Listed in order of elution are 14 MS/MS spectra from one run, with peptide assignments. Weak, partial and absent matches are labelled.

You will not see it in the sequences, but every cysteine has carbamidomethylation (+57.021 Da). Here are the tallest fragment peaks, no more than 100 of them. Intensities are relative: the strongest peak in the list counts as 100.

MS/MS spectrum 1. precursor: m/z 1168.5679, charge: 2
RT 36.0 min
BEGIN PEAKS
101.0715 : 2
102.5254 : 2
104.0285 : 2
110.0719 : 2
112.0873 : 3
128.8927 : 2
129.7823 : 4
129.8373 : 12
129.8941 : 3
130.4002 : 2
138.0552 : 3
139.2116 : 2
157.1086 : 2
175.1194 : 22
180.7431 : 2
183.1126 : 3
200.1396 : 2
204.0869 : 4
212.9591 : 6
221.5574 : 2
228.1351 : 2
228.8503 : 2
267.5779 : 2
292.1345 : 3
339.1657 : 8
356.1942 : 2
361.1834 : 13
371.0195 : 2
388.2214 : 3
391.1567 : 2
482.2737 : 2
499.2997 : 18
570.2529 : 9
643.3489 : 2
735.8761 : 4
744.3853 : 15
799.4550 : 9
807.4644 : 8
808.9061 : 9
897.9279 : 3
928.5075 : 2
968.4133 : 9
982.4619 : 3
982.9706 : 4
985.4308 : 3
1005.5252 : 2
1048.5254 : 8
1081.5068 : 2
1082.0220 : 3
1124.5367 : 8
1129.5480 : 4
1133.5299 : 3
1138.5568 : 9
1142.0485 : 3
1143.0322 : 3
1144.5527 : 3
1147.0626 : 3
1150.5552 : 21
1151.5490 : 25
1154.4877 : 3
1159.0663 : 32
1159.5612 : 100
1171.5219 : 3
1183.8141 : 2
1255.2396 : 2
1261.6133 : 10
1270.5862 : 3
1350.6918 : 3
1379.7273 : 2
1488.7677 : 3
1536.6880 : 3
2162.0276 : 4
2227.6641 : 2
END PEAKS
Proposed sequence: QVQFSEEHWVHESGRPVQR isolated at M+1 (almost certain)
Bond coverage: 10 of 18
Ion assignments:
ion	m/z
a1	101.0715
Imm-H	110.0719
Imm-R-17	112.0873
y1-18	157.1086
y1	175.1194
a2	200.1396
b2	228.1351
b3-17	339.1657
b3	356.1942
y4-17	482.2737
y4	499.2997
y12-17^2	735.8761
y12^2	744.3853
y7	799.4550
y13^2	808.9061
b8-17	968.4133
b8	985.4308
y9-17	1048.5254
b9-17	1154.4877
precursor-18^2	1159.0663
precursor-17^2	1159.5612
b9	1171.5219
b10	1270.5862
b12	1536.6880

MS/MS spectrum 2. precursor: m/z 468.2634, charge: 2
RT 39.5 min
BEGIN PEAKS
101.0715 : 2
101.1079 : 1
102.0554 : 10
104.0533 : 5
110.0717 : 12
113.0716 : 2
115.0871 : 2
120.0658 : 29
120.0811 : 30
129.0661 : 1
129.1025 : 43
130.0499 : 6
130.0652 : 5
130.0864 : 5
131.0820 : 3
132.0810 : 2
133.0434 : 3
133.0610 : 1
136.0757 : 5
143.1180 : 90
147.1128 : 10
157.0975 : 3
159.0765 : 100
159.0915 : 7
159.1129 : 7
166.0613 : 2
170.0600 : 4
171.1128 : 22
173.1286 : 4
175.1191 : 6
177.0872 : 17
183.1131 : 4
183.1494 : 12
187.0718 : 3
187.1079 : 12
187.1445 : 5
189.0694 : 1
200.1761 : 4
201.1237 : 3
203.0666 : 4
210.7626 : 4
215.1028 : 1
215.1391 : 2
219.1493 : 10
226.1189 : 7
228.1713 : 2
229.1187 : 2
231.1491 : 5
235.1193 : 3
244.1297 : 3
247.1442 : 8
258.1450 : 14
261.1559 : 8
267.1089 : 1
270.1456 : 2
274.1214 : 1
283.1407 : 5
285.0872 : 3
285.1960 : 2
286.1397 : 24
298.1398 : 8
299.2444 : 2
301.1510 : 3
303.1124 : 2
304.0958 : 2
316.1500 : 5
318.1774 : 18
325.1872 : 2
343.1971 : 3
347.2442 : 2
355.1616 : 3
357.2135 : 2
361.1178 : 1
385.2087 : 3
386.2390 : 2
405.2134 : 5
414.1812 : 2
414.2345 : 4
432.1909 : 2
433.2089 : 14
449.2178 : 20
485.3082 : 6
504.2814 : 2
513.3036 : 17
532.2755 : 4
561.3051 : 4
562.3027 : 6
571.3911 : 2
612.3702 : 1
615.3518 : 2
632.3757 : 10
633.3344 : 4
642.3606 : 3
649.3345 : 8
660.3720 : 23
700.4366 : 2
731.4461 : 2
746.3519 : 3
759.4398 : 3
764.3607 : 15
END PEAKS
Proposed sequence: KVDAVFVGT (almost certain)
Bond coverage: 7 of 8
Ion assignments:
ion	m/z
a1	101.1079
y1-18	102.0554
y1	120.0658
Imm-F	120.0811
y2-18	159.0765
y2	177.0872
a2	200.1761
b2	228.1713
y3-18	258.1450
int(VDA)	286.1397
b3-18	325.1872
b3	343.1971
int(VDAV)	385.2087
a4	386.2390
y4-18	405.2134
b4	414.2345
int(DAVF)	433.2089
a5	485.3082
y5-18	504.2814
b5	513.3036
a6	632.3757
b6-18	642.3606
b6	660.3720
a7	731.4461
b7	759.4398

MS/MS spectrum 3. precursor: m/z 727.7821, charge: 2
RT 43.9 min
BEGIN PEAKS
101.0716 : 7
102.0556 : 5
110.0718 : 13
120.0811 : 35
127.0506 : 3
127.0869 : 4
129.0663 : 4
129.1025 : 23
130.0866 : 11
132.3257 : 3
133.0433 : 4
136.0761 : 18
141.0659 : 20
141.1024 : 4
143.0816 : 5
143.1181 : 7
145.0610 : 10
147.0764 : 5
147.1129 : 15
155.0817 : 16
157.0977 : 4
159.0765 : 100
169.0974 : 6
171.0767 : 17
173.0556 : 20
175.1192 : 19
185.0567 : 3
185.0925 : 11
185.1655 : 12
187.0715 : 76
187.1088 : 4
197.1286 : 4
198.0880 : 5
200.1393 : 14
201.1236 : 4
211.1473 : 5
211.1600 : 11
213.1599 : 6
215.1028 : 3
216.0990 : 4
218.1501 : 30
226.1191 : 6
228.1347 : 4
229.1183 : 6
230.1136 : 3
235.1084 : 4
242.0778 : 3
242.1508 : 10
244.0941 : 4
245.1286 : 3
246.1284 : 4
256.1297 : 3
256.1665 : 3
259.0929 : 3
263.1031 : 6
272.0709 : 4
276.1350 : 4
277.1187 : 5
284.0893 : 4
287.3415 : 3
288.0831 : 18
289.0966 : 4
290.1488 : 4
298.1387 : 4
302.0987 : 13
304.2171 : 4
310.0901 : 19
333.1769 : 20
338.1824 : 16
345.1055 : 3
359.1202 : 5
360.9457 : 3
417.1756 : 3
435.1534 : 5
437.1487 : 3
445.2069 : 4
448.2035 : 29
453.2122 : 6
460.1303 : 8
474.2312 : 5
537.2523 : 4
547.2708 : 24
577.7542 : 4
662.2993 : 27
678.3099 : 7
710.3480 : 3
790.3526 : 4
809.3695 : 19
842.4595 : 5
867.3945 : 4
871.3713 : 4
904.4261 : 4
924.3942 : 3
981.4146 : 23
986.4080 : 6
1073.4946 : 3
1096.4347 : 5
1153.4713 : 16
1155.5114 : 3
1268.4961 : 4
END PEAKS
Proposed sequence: DADGDGDFDVDDAK (almost certain)
Bond coverage: 12 of 13
Ion assignments:
ion	m/z
Imm-F	120.0811
y1-18	129.1025
y1-17	130.0866
int(DG-28)	145.0610
y1	147.1129
a2	159.0765
int(DG)	173.0556
b2	187.0715
int(DV-28)	187.1088
y2-18	200.1393
y2-17	201.1236
int(DV)	215.1028
y2	218.1501
int(DF-28)	235.1084
int(ADG)	244.0941
int(DF)	263.1031
b3-18	284.0893
int(DGD)	288.0831
b3	302.0987
y3	333.1769
int(DGDG)	345.1055
b4	359.1202
int(DGDF)	435.1534
y4	448.2035
y5	547.2708
y6	662.2993
y7	809.3695
y8	924.3942
y9	981.4146
y10	1096.4347
y11	1153.4713
y12	1268.4961

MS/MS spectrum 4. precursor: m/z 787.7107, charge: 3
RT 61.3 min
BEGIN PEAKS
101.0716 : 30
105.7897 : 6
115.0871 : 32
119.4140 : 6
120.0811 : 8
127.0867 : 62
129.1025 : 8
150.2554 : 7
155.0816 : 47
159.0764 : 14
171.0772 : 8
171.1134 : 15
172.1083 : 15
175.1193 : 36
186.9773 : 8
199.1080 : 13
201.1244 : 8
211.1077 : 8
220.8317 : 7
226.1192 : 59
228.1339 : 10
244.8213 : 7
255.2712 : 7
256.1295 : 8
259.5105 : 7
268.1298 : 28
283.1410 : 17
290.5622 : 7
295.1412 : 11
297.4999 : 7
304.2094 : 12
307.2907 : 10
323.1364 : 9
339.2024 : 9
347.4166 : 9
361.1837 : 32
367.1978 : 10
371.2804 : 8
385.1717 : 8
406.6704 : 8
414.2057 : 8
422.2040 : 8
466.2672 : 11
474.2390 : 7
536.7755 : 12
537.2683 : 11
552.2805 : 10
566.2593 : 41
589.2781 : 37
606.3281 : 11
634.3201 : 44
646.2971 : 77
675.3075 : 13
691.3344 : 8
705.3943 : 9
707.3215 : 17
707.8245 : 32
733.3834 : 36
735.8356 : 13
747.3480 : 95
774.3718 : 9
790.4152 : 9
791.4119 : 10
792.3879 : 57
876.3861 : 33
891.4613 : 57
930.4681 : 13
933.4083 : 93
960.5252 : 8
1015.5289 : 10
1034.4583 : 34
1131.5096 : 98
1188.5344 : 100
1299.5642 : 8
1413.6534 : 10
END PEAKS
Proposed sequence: TGPP(ox)GPP(ox)GVVGPQGPTGETGPMGER (about even)
Ion assignments:
ion	m/z
Imm-Q	101.0716
int(GP-28)	127.0867
int(GP)	155.0816
b2	159.0764
int(P(ox)G)	171.0772
int(PT-28)	171.1134
y1	175.1193
int(PT)	199.1080
int(PP(ox))	211.1077
int(PQ)	226.1192
a3	228.1339
b3	256.1295
int(GPP(ox))	268.1298
int(GPQ)	283.1410
y5^2	295.1412
y3	361.1837
int(PP(ox)GV)	367.1978
int(PTGE)	385.1717
int(PP(ox)GVV)	466.2672
int(P(ox)GPP(ox)GV)	537.2683
y11^2	566.2593
y5	589.2781
y6	646.2971
b8-18	675.3075
y14^2	707.3215
y15^2	735.8356
y7	747.3480
b9-18	774.3718
b9	792.3879
y8	876.3861
b10	891.4613
b11-18	930.4681
y9	933.4083
y10	1034.4583
y11	1131.5096
y12	1188.5344
y13-17	1299.5642
y14	1413.6534

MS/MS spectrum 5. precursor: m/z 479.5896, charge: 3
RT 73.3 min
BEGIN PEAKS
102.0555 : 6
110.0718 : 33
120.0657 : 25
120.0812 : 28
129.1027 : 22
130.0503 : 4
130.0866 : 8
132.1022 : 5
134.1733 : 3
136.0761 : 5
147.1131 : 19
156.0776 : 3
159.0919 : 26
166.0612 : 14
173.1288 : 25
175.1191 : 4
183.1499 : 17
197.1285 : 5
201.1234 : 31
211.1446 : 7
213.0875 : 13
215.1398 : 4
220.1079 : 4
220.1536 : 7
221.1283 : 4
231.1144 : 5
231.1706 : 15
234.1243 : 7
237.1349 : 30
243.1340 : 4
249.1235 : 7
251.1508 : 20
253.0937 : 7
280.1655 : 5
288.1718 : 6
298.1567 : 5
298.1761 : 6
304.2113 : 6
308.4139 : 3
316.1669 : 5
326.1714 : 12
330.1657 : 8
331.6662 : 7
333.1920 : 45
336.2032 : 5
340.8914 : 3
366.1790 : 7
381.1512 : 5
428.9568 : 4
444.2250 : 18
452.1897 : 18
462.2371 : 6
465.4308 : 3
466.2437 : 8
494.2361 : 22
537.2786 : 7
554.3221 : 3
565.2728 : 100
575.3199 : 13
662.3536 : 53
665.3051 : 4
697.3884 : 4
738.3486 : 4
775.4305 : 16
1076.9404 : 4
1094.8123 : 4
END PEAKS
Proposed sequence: IHDGAAPISLEWK (almost certain)
Bond coverage: 10 of 12
Ion assignments:
ion	m/z
Imm-E	102.0555
Imm-H	110.0718
y1-18	129.1027
y1-17	130.0866
y1	147.1131
Imm-W	159.0919
int(IS-28)	173.1288
int(PI-28)	183.1499
int(IS)	201.1234
int(PI)	211.1446
int(LE-28)	215.1398
int(LE)	243.1340
b2	251.1508
int(HD)	253.0937
int(PIS-18)	280.1655
int(PIS)	298.1761
y2-17	316.1669
int(SLE)	330.1657
b7^2	331.6662
y2	333.1920
b3	366.1790
int(HDGA)	381.1512
y3-18	444.2250
y3	462.2371
a5	466.2437
b5	494.2361
a6	537.2786
b6	565.2728
y4	575.3199
y5	662.3536
y6	775.4305

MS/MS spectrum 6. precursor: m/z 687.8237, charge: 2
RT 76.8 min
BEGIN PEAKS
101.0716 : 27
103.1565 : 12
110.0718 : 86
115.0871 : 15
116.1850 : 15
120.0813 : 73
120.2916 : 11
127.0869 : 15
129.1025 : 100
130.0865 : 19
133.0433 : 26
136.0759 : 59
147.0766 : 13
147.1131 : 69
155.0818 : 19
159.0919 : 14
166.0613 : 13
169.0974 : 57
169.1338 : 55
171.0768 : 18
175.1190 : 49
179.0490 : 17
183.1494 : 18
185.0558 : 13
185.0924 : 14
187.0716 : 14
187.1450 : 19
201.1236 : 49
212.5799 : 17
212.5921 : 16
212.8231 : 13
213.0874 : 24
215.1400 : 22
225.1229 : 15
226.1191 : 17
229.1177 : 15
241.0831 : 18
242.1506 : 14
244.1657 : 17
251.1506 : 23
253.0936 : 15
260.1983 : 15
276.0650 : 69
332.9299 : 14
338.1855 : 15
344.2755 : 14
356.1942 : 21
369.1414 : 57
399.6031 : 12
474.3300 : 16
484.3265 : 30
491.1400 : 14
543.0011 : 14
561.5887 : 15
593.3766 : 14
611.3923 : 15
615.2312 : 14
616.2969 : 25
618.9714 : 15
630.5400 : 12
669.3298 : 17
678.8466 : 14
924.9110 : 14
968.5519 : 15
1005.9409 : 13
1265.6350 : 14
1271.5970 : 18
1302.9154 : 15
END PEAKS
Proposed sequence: CDMEDIHTLLK (almost certain)
Bond coverage: 6 of 10
Ion assignments:
ion	m/z
Imm-H	110.0718
y1-18	129.1025
y1-17	130.0865
a1	133.0433
y1	147.1131
y2	260.1983
b2	276.0650
y4	474.3300
y5-18	593.3766
y5	611.3923
y8	968.5519

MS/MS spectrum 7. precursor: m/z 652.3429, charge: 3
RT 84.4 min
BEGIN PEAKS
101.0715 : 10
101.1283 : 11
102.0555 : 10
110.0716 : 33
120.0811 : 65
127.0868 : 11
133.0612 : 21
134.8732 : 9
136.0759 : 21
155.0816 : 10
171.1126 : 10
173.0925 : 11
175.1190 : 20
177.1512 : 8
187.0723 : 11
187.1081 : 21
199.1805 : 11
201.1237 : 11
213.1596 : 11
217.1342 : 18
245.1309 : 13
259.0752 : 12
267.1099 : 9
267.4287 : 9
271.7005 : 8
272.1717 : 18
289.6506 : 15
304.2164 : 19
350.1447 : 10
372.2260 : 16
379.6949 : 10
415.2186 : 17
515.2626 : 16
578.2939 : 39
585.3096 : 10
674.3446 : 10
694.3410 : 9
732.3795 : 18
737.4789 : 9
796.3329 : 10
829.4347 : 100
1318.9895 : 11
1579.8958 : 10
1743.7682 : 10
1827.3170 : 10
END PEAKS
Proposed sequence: EHTLPPPPSGLPFNAQPR (highly likely)
Bond coverage: 7 of 17
Ion assignments:
ion	m/z
Imm-Q	101.0715
a1	102.0555
Imm-H	110.0716
Imm-F	120.0811
int(GL)	171.1126
y1	175.1190
int(PF-28)	217.1342
int(PF)	245.1309
b2	267.1099
y2	272.1717
b5^2	289.6506
b3-18	350.1447
y7^2	415.2186
b5	578.2939
y5	585.3096
y6	732.3795
y7	829.4347

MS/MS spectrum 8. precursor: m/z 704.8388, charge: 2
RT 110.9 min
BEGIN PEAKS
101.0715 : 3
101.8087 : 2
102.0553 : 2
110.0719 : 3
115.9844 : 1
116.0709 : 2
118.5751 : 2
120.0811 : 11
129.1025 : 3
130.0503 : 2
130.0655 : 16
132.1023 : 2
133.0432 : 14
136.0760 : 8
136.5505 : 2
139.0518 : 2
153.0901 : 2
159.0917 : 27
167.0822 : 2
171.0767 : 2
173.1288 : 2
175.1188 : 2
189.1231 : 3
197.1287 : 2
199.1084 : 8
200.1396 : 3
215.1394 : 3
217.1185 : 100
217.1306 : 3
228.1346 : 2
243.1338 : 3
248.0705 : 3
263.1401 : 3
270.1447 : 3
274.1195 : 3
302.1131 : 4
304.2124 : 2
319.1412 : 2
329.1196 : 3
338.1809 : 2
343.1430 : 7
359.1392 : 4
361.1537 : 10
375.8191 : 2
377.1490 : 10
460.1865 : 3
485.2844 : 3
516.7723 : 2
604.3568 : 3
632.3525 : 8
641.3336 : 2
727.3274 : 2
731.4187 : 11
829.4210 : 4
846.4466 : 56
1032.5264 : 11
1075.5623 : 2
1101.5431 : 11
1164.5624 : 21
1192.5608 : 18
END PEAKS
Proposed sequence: RSIQFVDWCPT (almost certain)
Bond coverage: 6 of 10
Ion assignments:
ion	m/z
Imm-Q	101.0715
y1-18	102.0553
Imm-F	120.0811
Imm-C(cam)	133.0432
Imm-W	159.0917
y2-18	199.1084
y2	217.1185
int(DW-28)	274.1195
int(DW)	302.1131
y3-18	359.1392
y3	377.1490
b4	485.2844
b8^2	516.7723
a5	604.3568
b5	632.3525
b6	731.4187
b7-17	829.4210
b7	846.4466
b8	1032.5264
a9	1164.5624
b9	1192.5608

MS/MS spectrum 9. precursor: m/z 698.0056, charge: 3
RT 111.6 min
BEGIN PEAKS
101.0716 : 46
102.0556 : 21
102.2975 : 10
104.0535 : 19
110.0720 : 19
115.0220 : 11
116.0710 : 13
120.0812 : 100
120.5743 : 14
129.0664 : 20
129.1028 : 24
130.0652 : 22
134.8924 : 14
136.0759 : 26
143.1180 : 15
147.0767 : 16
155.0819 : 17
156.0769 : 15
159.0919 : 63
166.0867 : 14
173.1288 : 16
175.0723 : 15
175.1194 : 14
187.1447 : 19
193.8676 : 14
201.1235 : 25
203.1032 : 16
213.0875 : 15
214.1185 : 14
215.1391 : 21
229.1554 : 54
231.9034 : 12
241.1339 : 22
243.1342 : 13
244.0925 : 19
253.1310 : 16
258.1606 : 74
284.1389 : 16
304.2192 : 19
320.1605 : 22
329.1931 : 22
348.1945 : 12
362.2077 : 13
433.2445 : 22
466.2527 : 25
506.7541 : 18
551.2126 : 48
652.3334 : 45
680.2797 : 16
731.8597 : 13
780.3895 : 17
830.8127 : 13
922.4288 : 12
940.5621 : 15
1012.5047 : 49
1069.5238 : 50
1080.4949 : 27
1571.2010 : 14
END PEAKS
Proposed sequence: WVQLEENLGENGAWGRPH (more likely than not)
Ion assignments:
ion	m/z
Imm-Q	101.0716
Imm-E	102.0556
Imm-H	110.0720
y1	156.0769
Imm-W	159.0919
y2	253.1310
a2	258.1606
y4	466.2527
y5	652.3334
y7	780.3895
b8	1012.5047
b9	1069.5238
y10	1080.4949

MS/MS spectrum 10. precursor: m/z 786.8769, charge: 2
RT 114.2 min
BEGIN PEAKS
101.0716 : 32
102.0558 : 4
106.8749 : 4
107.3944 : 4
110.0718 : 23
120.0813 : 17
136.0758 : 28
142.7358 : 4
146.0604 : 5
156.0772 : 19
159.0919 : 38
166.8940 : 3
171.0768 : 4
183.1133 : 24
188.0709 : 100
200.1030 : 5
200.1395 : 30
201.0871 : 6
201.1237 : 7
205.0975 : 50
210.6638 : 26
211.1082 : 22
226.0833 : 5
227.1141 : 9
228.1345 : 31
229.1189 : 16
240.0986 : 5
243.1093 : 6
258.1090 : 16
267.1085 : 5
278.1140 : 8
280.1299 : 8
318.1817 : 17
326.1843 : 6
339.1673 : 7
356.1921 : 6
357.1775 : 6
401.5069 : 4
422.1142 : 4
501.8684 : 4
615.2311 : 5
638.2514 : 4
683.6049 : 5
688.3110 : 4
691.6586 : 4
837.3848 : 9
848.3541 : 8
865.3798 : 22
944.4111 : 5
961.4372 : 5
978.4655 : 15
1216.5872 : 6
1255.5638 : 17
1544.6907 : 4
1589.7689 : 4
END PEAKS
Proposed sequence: LNQENEHIYNLW (almost certain)
Bond coverage: 6 of 11
Ion assignments:
ion	m/z
Imm-Q	101.0716
Imm-E	102.0558
Imm-H	110.0718
Imm-Y	136.0758
Imm-W	159.0919
a2	200.1395
y1	205.0975
b2-17	211.1082
b2	228.1345
int(QE-18)	240.0986
int(NQ)	243.1093
int(QE)	258.1090
int(EH)	267.1085
int(YN)	278.1140
y2	318.1817
b3-17	339.1673
b3	356.1921
a7	837.3848
b7-17	848.3541
b7	865.3798
b8-17	961.4372
b8	978.4655
b10	1255.5638

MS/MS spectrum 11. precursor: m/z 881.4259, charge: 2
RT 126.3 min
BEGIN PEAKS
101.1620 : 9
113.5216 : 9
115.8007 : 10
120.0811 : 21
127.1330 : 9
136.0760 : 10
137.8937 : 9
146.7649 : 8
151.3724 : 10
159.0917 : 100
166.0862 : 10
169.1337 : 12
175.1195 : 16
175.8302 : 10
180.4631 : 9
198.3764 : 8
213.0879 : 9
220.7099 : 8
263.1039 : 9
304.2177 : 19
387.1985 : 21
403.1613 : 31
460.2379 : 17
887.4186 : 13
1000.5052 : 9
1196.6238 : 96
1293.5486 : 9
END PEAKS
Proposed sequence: TDWYPVLGENTVPDR (highly likely)
Bond coverage: 6 of 14
Ion assignments:
ion	m/z
Imm-Y	136.0760
Imm-W	159.0917
y1	175.1195
int(PD)	213.0879
y3	387.1985
b3	403.1613
y8	887.4186
y9	1000.5052
y11	1196.6238

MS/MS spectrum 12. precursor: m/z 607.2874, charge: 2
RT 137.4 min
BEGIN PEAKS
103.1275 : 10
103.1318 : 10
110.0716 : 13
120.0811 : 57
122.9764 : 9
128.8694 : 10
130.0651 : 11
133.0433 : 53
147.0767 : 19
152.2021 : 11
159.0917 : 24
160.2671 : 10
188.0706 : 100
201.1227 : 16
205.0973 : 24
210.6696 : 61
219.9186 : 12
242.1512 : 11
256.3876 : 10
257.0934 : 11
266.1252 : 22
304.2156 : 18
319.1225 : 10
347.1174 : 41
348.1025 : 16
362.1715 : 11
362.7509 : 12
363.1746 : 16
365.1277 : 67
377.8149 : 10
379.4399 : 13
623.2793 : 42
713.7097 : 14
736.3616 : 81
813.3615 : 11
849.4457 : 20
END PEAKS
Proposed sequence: HQLDEIICW (almost certain)
Bond coverage: 5 of 8
Ion assignments:
ion	m/z
Imm-H	110.0716
Imm-C(cam)	133.0433
Imm-W	159.0917
y1	205.0973
b2	266.1252
y2-18	347.1174
y2	365.1277
b5	623.2793
b6	736.3616
b7	849.4457

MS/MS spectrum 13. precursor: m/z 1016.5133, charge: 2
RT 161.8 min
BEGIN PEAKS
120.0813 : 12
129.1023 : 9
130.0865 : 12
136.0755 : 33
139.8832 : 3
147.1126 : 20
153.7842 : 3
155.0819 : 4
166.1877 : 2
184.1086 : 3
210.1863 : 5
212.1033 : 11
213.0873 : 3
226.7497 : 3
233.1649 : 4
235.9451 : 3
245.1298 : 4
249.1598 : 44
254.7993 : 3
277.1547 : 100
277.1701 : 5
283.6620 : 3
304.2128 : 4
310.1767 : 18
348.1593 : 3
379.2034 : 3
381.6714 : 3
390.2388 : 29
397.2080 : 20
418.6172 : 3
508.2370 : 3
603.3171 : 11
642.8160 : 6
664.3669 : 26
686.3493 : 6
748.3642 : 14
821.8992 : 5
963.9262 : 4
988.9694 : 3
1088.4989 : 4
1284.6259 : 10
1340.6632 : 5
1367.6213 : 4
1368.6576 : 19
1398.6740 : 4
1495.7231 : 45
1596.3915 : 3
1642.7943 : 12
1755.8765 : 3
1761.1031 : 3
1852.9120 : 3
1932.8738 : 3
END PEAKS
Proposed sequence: YLIFPNPVCLEPGISYK and a sodium ion in place of a proton (+21.982 Da), position not fixed by the fragments (highly likely)
Ion assignments:
ion	m/z
Imm-F	120.0813
y1-18	129.1023
y1-17	130.0865
Imm-Y	136.0755
y1	147.1126
int(PG)	155.0819
int(PN-28)	184.1086
int(PN)	212.1033
int(FP)	245.1298
a2	249.1598
b2	277.1547
y2	310.1767
b3	390.2388
y3	397.2080
y11^2	642.8160
y6	664.3669
y13^2	748.3642
y14^2	821.8992
y9	1088.4989
y11	1284.6259
a11	1340.6632
b11	1368.6576
y12	1398.6740
y13	1495.7231
y14	1642.7943
y15	1755.8765

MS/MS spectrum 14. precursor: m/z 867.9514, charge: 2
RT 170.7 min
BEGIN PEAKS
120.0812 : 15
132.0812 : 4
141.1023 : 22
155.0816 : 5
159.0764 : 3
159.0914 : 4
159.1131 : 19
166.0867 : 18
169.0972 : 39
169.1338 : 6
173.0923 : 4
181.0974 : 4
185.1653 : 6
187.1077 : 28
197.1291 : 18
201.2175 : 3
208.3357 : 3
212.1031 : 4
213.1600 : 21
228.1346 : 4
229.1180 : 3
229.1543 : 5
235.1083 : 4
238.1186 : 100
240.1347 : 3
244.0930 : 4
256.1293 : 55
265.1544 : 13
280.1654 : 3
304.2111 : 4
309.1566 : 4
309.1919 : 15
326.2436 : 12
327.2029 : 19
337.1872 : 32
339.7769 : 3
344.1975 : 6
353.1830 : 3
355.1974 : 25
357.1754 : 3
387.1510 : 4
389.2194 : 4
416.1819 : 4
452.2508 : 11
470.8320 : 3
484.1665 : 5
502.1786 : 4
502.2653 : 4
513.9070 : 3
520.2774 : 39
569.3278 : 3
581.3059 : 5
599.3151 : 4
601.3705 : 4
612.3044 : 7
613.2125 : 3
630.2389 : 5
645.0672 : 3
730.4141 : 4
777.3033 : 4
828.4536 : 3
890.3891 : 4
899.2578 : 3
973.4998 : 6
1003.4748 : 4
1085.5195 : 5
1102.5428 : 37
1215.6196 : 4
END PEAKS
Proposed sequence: VLIFQEENEIPASVF (almost certain)
Bond coverage: 9 of 14
Ion assignments:
ion	m/z
Imm-F	120.0812
y1	166.0867
a2	185.1653
b2	213.1600
int(PAS-18)	238.1186
int(PAS)	256.1293
y2	265.1544
b3	326.2436
int(PASV)	355.1974
int(NEI)	357.1754
int(QEE)	387.1510
int(IFQ)	389.2194
int(EENE)	502.1786
y5-18	502.2653
y5	520.2774
b5	601.3705
b6	730.4141
b8	973.4998
b9-17	1085.5195
b9	1102.5428
b10	1215.6196

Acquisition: The sample was taken from Homo sapiens. Label-free quantitative proteomics of microvessels isolated from human brain samples to measure drug-metabolizing enzymes, transporters and other proteins for use in physiologically based pharmacokinetic models. The samples are individual donor brains. Sample details: material: brain microvessels; extract: tryptic peptides (FASP). The digestion used trypsin. Instrument: Q Exactive HF; fragmentation: HCD.